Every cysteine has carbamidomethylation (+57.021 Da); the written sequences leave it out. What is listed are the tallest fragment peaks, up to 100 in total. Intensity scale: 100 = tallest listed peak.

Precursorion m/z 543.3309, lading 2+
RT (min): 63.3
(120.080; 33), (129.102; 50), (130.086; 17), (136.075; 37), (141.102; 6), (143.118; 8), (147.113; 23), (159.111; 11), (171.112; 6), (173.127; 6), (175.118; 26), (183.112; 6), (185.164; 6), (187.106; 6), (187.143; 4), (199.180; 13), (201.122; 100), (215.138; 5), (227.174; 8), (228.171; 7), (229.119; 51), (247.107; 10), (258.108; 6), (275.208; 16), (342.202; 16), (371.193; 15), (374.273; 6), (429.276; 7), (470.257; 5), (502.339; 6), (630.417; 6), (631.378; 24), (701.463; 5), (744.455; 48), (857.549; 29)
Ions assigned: y1-H2O (129.10); y1-NH3 (130.09); y1 (147.11); internal-LL-CO (199.18); a2 (201.12); internal-LL (227.17); internal-VK (228.17); b2 (229.12); internal-EQ (258.11); y2 (275.21); b3 (342.20); internal-LEQ (371.19); y3 (374.27); y7++ (429.28); internal-LEQV (470.26); y4 (502.34); y5 (631.38); y6 (744.46); y7 (857.55)
Putative peptide: DLLLEQVKK
Assignment confidence: almost certain
PTMs: none; Formula: C49H88N12O15; Theoretical neutral mass: 1084.6492 Da; Share of listed intensity explained: 71%; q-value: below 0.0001; Organism: Rattus norvegicus; Residues whose order the peaks leave open: D1-L2

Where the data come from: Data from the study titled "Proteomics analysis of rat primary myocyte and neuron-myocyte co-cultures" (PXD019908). This sample is of Rattus norvegicus origin. The digestion used trypsin. Analysis was carried out on Q Exactive.